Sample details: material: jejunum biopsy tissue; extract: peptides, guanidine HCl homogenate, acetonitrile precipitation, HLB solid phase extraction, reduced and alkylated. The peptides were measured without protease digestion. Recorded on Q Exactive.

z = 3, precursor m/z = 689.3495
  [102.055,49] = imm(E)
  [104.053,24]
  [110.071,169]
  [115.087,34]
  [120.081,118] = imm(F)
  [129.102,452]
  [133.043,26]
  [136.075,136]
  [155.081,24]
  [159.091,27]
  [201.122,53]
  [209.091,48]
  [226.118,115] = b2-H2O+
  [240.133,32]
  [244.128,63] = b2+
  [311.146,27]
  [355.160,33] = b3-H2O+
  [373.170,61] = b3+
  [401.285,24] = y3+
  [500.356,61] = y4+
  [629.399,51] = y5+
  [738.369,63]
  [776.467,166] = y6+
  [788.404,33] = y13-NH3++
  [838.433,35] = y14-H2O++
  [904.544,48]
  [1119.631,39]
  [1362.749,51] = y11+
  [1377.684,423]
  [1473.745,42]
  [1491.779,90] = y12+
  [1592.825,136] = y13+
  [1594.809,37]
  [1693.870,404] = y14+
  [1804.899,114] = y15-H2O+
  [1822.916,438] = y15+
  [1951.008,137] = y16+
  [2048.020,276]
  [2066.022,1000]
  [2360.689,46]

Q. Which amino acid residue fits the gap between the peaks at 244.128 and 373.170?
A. The match is glutamate (E): gap 129.042, residue mass 129.043.

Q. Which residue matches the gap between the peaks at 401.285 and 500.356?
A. The separation is 99.071, consistent with valine (V) at residue mass 99.068.

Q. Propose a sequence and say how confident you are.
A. DKETTENENTKFEVRLL
Match probability: 99%

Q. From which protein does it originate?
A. Secretogranin-1 (CHGB, P05060), residues 70 to 86.

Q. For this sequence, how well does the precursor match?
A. Compared with the calculated m/z (689.3515), the error amounts to -2.9 ppm.